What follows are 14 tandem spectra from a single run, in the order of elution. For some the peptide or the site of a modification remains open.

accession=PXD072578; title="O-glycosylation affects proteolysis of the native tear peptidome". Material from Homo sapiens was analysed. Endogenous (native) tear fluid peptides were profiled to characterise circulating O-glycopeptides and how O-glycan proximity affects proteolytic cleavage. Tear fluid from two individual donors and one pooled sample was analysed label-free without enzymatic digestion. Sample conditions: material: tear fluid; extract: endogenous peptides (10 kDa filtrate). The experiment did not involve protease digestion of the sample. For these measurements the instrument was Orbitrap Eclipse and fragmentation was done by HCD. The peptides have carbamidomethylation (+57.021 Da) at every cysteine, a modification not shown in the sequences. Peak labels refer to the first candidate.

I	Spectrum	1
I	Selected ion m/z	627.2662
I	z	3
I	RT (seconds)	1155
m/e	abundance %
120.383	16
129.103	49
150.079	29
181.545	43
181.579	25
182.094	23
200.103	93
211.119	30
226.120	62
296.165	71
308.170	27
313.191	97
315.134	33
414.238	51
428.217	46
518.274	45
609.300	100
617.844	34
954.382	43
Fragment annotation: no assignments
Likeliest peptide: not identified

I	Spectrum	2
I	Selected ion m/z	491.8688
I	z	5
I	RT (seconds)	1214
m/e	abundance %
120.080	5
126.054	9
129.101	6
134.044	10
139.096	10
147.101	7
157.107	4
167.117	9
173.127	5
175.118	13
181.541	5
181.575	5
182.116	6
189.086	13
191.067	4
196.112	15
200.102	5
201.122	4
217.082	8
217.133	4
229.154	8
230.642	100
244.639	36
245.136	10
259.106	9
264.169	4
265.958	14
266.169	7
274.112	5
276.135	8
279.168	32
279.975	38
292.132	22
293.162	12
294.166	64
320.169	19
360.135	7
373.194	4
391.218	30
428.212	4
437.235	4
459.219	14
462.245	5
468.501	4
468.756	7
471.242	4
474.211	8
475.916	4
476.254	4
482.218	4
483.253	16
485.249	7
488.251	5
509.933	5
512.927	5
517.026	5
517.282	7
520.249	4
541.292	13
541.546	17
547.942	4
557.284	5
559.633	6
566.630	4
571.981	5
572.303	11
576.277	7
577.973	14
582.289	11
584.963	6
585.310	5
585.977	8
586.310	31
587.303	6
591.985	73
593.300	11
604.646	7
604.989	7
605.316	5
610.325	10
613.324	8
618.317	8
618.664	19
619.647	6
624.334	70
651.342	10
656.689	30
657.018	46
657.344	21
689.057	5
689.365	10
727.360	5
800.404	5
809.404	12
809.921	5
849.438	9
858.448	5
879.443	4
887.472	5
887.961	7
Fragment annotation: 175.118 -> y1 +R, 559.633 -> y13+++, 887.472 -> y14++ +P, 591.985 -> y14+++, 624.334 -> y15+++ +P, 656.689 -> y16+++ +P, 294.166 -> b2 +RH, 391.218 -> b3 +P, 196.112 -> b3++, 244.639 -> b4++ +P, 293.162 -> b5++ +P, 887.961 -> b15++, 157.107 -> y1-H2O, 471.242 -> b4-NH3, 879.443 -> b15-NH3++, 266.169 -> a2, 120.080 -> imm F, 657.018 -> y16+++ isotope
Likeliest peptide: RHPPPPPFQNQQRPPRRGHR (probable, 90%)

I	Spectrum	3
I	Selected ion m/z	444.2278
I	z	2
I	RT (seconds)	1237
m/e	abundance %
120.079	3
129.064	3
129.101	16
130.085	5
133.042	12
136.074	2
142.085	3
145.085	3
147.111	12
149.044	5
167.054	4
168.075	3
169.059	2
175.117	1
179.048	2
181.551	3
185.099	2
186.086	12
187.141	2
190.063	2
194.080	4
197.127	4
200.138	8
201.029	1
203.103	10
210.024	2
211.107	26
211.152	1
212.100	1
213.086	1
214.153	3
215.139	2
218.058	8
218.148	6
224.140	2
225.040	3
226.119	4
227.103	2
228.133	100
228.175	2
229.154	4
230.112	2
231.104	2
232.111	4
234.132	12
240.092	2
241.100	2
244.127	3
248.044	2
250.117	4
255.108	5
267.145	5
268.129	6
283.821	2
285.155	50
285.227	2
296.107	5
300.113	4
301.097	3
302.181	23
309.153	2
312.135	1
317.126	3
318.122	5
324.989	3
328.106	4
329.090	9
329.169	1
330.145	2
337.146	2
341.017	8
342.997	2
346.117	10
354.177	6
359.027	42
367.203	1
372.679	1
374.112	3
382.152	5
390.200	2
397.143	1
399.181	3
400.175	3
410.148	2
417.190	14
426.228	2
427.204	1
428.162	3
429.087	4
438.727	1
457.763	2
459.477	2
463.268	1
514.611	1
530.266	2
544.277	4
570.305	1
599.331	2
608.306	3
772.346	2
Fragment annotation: no assignments
Likeliest peptide: unknown

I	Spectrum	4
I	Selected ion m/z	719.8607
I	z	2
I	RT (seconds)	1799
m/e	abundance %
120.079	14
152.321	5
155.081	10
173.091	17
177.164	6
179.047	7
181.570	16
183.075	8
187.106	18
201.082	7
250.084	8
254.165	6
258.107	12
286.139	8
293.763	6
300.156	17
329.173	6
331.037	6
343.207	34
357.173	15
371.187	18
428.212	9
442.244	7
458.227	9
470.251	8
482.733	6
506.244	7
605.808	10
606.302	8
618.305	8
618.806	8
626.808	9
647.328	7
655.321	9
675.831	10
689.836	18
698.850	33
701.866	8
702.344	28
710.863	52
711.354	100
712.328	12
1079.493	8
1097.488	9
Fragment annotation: no assignments
Likeliest peptide: no reliable match

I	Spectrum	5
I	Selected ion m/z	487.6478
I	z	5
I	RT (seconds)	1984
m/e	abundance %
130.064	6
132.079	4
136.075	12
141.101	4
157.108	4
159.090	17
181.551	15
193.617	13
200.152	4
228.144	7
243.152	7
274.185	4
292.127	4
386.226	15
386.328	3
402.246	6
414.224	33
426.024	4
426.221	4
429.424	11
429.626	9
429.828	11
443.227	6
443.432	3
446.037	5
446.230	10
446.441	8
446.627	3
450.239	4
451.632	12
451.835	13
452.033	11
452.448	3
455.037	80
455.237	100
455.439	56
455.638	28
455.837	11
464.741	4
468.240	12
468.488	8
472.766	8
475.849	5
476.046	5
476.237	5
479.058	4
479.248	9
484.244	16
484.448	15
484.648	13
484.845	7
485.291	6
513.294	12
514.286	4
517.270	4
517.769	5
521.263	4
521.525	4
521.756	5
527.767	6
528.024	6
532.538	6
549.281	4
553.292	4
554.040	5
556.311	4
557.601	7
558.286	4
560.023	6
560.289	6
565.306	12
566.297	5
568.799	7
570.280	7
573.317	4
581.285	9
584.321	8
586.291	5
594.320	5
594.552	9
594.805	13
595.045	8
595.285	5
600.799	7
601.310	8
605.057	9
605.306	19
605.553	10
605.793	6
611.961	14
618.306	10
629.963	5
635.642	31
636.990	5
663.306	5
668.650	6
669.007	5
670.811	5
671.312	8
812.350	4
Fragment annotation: 565.306 -> y4, 228.144 -> b2 +RA, 414.224 -> b3 +W, 513.294 -> b4 +V, 584.321 -> b5 +A, 292.127 -> y2-H2O, 663.306 -> y5-NH3, 455.237 -> b7-NH3++, 200.152 -> a2, 386.226 -> a3, 484.244 -> precursor-NH3^5, 136.075 -> imm Y, 159.090 -> imm W, 484.448 -> precursor-NH3^5 isotope, 484.648 -> precursor-NH3^5 2nd isotope, 484.845 -> precursor-NH3^5 3rd isotope
Likeliest peptide: RAWVAWRNRCQNRDVRQY (probable, 90%)

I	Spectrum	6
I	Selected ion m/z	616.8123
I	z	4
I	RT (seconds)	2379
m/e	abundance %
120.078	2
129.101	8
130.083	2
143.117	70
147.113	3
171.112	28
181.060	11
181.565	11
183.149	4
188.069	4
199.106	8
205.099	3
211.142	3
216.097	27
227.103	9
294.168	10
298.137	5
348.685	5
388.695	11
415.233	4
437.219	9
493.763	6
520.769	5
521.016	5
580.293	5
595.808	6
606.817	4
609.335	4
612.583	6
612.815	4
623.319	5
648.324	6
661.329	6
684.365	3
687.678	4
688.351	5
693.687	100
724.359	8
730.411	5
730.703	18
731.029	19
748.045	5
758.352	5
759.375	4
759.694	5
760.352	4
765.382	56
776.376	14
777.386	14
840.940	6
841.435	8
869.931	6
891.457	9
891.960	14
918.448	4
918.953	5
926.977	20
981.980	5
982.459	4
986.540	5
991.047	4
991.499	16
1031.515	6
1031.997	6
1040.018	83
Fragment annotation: 840.940 -> y12++, 891.457 -> y13++ +T, 926.977 -> y14++ +A, 991.499 -> y15++ +E, 661.329 -> y15+++, 1040.018 -> y16++ +P, 693.687 -> y16+++, 765.382 -> y18+++ +SQ, 171.112 -> b2 +AV, 1031.997 -> b17++, 688.351 -> y10-NH3++, 918.448 -> y14-NH3++, 1031.515 -> y16-NH3++, 758.352 -> b13-H2O++, 143.117 -> a2, 199.106 -> internal PE-CO, 216.097 -> internal SQ, 227.103 -> internal PE, 120.078 -> imm F, 841.435 -> y12++ isotope, 891.960 -> y13++ isotope, 918.953 -> y14-NH3++ isotope
Likeliest peptide: AVSQPEATKCFQWQRNMRKV (probable, 90%)

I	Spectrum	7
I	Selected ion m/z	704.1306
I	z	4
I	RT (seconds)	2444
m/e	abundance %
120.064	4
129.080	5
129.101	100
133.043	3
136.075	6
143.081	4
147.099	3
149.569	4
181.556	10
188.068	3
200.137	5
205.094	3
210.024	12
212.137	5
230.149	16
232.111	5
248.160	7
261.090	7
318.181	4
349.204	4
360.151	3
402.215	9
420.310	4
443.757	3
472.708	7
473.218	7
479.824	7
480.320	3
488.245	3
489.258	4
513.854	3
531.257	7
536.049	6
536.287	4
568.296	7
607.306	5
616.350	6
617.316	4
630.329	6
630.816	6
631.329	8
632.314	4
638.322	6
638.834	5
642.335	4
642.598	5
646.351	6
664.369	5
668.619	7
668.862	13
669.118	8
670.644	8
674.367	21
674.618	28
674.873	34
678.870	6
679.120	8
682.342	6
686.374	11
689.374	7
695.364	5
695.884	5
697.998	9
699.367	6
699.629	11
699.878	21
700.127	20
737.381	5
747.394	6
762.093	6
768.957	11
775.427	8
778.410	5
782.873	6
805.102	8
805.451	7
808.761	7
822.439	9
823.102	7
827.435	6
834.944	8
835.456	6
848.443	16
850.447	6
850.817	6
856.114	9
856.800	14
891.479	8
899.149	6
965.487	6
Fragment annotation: 120.064 -> y1 +T, 248.160 -> y2 +K, 349.204 -> y3 +T, 479.824 -> y8++, 834.944 -> y14++, 848.443 -> y21+++, 143.081 -> b2 +AA, 402.215 -> b4 +KM, 531.257 -> b5 +E, 630.329 -> b6 +V, 443.757 -> b8++ +KK, 630.816 -> b11++ +CVD, 822.439 -> b21+++, 856.114 -> b22+++ +T, 230.149 -> y2-H2O, 699.629 -> precursor-H2O++++, 699.878 -> precursor-NH3++++, 133.043 -> imm C(cam), 136.075 -> imm Y, 700.127 -> precursor-NH3++++ isotope
Likeliest peptide: AAKMEVKKCVDTMAYEKRVLITKT (secure, 99%)

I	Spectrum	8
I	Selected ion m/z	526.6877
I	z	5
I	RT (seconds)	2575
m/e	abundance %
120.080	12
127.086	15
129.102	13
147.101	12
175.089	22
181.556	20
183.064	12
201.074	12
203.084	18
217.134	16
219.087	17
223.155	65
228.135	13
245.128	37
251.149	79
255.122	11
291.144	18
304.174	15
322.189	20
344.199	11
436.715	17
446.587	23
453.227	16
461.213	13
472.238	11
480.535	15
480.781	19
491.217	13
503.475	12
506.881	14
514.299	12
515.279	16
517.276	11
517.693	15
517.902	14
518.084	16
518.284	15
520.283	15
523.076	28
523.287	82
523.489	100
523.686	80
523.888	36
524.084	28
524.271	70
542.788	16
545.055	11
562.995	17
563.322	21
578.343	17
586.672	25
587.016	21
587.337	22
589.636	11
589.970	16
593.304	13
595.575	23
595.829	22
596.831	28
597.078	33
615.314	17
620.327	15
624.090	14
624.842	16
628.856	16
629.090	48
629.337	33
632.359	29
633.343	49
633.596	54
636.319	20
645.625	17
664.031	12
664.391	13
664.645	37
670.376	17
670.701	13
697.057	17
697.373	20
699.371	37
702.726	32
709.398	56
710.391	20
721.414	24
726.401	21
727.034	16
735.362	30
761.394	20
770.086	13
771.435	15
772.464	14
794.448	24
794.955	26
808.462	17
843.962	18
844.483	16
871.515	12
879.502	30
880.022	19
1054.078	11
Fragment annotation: 772.464 -> y6, 794.448 -> y13++, 562.995 -> y14+++ +V, 879.502 -> y15++ +A, 586.672 -> y15+++, 632.359 -> y16+++ +H, 670.376 -> y17+++ +N, 702.726 -> y18+++ +P, 726.401 -> y19+++ +A, 770.086 -> y20+++ +M, 251.149 -> b2 +HL, 322.189 -> b3 +A, 453.227 -> b4 +M, 524.271 -> b5 +A, 735.362 -> b7 +PN, 436.715 -> b8++ +H, 472.238 -> b9++ +A, 228.135 -> y2-H2O, 304.174 -> b3-H2O, 223.155 -> a2, 523.287 -> precursor-NH3^5, 523.489 -> precursor-NH3^5 isotope, 523.686 -> precursor-NH3^5 2nd isotope, 523.888 -> precursor-NH3^5 3rd isotope, 794.955 -> y13++ isotope
Likeliest peptide: HLAMAPNHAVVSRMDKVERLKQV (probable, 90%)

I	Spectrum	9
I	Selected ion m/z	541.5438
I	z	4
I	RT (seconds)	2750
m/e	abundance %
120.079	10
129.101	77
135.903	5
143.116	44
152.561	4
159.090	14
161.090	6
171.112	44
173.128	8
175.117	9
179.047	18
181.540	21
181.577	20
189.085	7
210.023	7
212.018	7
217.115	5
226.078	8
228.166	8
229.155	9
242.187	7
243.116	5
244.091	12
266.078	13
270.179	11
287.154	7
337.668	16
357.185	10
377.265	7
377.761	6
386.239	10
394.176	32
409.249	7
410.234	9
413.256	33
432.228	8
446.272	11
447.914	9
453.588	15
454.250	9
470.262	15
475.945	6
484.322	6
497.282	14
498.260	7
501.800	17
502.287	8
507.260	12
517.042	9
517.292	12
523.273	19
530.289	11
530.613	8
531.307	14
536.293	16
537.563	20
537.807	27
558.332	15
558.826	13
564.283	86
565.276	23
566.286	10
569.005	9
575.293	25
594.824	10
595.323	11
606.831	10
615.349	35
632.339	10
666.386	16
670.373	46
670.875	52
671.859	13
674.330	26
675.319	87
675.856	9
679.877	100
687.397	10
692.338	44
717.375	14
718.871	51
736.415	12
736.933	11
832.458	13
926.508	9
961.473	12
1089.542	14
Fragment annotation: 179.047 -> y1 +C, 266.078 -> y2 +S, 394.176 -> y3 +K, 507.260 -> y4 +L, 564.283 -> y5 +G, 692.338 -> y6 +Q, 718.871 -> y12++, 171.112 -> b2 +AV, 270.179 -> b3 +V, 501.800 -> b10++, 558.332 -> b11++ +L, 615.349 -> b12++ +N, 679.877 -> b13++ +E, 453.588 -> b13+++, 736.415 -> b14++ +L, 674.330 -> y6-H2O, 675.319 -> y6-NH3, 337.668 -> y6-H2O++, 606.831 -> b12-NH3++, 670.875 -> b13-H2O++, 143.116 -> a2, 242.187 -> a3, 244.091 -> internal NE, 386.239 -> internal GLKS, 470.262 -> internal LNEL, 120.079 -> imm F
Likeliest peptide: AVVKKGGSFQLNELQGLKSC (secure, 99%)

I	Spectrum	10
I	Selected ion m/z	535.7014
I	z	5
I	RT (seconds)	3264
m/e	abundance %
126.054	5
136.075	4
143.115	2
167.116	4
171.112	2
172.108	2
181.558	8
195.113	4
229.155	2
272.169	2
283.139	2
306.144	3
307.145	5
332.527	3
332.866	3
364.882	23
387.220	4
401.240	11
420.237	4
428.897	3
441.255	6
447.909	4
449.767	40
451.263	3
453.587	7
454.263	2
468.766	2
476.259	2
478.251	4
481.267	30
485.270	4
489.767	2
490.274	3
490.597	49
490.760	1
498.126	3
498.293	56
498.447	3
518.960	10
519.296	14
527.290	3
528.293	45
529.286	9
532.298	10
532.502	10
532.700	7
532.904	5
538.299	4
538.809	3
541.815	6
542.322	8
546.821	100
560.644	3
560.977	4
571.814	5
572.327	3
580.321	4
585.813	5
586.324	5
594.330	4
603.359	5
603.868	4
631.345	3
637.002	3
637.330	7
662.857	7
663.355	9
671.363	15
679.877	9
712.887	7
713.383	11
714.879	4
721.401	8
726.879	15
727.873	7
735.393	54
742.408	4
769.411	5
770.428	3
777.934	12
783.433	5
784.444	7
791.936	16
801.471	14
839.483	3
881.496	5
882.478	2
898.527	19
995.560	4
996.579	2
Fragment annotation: 272.169 -> y2 +PR, 801.471 -> y6, 401.240 -> y6++, 898.527 -> y7 +P, 449.767 -> y7++, 498.293 -> y8++ +P, 332.527 -> y8+++, 546.821 -> y9++ +P, 364.882 -> y9+++, 603.359 -> y10++ +L, 594.330 -> b9++, 671.363 -> b11++ +PG, 447.909 -> b11+++, 735.393 -> b12++ +Q, 490.597 -> b12+++, 791.936 -> b13++ +L, 528.293 -> b13+++, 560.644 -> b14+++ +P, 784.444 -> y6-NH3, 881.496 -> y7-NH3, 441.255 -> y7-NH3++, 585.813 -> b9-NH3++, 662.857 -> b11-NH3++, 726.879 -> b12-NH3++, 532.298 -> precursor-NH3^5, 167.116 -> internal PP-CO, 195.113 -> internal PP, 283.139 -> internal PGQ, 136.075 -> imm Y, 532.502 -> precursor-NH3^5 isotope, 532.700 -> precursor-NH3^5 2nd isotope, 532.904 -> precursor-NH3^5 3rd isotope, 560.977 -> b14+++ isotope, 663.355 -> b11-NH3++ isotope
Likeliest peptide: [Gln->pyro-Glu]-QRFSRRPYLPGQLPPPPLYRPR (probable, 90%)

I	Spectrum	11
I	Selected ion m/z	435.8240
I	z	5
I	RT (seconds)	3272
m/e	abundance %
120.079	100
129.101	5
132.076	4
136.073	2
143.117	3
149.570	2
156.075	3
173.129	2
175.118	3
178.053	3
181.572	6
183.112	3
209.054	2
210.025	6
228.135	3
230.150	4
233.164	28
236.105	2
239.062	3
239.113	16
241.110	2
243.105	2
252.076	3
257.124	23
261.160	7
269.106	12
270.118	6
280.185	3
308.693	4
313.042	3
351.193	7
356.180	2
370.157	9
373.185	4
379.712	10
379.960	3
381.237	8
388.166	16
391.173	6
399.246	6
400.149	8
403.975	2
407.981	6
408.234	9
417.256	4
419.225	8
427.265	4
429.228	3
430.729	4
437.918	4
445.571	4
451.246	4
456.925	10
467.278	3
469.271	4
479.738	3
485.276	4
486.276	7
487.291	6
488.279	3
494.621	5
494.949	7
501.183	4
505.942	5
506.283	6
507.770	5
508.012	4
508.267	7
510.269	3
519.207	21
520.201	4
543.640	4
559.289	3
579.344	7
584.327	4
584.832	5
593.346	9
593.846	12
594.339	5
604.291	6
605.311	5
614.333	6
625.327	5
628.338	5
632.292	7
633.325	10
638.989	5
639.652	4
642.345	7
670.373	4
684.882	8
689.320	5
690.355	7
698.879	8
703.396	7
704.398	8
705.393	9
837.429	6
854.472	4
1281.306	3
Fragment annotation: 257.124 -> y2 +HT, 388.166 -> y3 +M, 519.207 -> y4 +M, 632.292 -> y5 +L, 689.320 -> y6 +G, 638.989 -> y16+++, 261.160 -> b2 +FL, 670.373 -> b11++, 239.113 -> y2-H2O, 370.157 -> y3-H2O, 233.164 -> a2, 400.149 -> internal MMH, 120.079 -> imm F
Likeliest peptide: FLNQSHRTLKNFGLMMHT (probable, 90%)

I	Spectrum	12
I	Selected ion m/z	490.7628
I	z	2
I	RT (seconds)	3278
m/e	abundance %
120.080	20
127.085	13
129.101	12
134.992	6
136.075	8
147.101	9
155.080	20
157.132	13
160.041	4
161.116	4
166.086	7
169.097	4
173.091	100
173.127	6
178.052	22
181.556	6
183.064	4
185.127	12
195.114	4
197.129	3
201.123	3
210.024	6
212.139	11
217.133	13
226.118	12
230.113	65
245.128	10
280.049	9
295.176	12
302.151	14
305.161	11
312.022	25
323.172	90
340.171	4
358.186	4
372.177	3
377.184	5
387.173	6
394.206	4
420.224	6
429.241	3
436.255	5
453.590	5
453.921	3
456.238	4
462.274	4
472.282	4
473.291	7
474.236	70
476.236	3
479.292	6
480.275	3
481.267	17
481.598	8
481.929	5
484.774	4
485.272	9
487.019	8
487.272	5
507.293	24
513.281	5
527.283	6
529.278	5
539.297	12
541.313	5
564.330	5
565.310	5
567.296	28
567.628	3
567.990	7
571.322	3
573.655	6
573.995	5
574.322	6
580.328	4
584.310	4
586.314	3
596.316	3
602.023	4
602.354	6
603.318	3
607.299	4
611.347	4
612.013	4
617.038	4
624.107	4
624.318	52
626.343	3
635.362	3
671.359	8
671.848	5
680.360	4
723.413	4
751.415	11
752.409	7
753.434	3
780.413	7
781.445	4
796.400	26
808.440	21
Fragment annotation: 173.091 -> y2 +PG, 230.113 -> y3 +G, 377.184 -> y4 +F, 474.236 -> y5 +P, 796.400 -> y8 +PPQ, 185.127 -> b2 +LA, 507.293 -> b5 +PPQ, 751.415 -> b7 +PF, 808.440 -> b8 +G, 155.080 -> y2-H2O, 157.132 -> a2, 302.151 -> internal PFG, 323.172 -> internal PPQ, 394.206 -> internal APPQ, 420.224 -> internal PPQP, 567.296 -> internal PPQPF, 624.318 -> internal PPQPFG, 120.080 -> imm F
Likeliest peptide: LAPPQPFGPG (probable, 90%)

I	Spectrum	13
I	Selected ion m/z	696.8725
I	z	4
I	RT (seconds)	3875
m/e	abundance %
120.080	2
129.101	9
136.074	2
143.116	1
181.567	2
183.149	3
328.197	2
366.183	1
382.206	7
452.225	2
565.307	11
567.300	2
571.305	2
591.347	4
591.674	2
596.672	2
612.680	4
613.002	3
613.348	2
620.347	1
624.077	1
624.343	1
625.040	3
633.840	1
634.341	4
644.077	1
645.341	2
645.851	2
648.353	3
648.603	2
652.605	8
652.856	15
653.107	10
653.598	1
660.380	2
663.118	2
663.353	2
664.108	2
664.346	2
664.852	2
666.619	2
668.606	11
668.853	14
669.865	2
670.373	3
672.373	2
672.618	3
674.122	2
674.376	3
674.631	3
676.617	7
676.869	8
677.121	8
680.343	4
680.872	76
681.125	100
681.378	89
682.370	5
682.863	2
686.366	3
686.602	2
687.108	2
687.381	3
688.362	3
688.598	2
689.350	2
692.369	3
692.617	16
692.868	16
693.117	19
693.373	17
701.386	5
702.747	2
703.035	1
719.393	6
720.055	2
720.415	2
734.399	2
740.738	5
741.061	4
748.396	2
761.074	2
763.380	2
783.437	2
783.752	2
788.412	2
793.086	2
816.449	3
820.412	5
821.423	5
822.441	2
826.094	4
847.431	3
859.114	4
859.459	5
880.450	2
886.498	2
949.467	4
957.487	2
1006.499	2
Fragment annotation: 565.307 -> y5, 680.343 -> y6 +D, 748.396 -> y13++, 612.680 -> y16+++ +LAR, 761.074 -> y19+++ +RCE, 664.852 -> y22++++ +VFE, 660.380 -> b5, 820.412 -> b6 +C, 949.467 -> b7 +E, 567.300 -> b9++ +LA, 645.341 -> b10++ +R, 816.449 -> b13++ +TLK, 596.672 -> b14+++ +R, 740.738 -> b18+++, 328.197 -> y3-NH3, 680.872 -> precursor-CH4SO++++, 692.369 -> precursor-H2O++++, 692.617 -> precursor-NH3++++, 120.080 -> imm F, 136.074 -> imm Y, 681.125 -> precursor-CH4SO++++ isotope, 681.378 -> precursor-CH4SO++++ 2nd isotope, 692.868 -> precursor-NH3++++ isotope, 693.117 -> precursor-NH3++++ 2nd isotope, 693.373 -> precursor-NH3++++ 3rd isotope
Likeliest peptide: KVFERCELARTLKRLGM[Oxidation]DGYRGI (probable, 90%)

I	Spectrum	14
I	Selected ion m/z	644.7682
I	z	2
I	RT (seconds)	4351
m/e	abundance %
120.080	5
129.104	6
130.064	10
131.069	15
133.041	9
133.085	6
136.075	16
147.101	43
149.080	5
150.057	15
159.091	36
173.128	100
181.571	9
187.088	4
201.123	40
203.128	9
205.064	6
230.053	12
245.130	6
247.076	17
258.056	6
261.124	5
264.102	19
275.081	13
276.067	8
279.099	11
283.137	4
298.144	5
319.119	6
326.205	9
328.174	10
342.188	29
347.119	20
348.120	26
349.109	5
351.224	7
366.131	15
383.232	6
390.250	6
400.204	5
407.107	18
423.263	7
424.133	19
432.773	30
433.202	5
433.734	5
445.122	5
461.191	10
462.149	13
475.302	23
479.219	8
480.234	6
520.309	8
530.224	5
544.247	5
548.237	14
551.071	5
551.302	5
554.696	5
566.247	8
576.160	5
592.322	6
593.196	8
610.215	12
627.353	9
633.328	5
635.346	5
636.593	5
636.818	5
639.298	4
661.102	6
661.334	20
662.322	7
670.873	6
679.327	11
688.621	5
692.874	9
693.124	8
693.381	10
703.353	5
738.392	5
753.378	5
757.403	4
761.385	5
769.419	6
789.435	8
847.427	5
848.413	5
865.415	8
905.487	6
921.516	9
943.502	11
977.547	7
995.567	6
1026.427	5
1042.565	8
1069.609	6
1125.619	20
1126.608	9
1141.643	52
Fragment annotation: 150.057 -> y1 +M, 264.102 -> y2 +N, 424.133 -> y3 +C, 610.215 -> y4 +W, 201.123 -> b2 +TV, 479.219 -> b4 +YD, 566.247 -> b5 +S, 679.327 -> b6 +I, 865.415 -> b7 +W, 247.076 -> y2-NH3, 407.107 -> y3-NH3, 593.196 -> y4-NH3, 548.237 -> b5-H2O, 173.128 -> a2, 348.120 -> internal YDS-H2O, 366.131 -> internal YDS, 136.075 -> imm Y, 159.091 -> imm W
Likeliest peptide: TVYDSIWCNM (secure, 99%)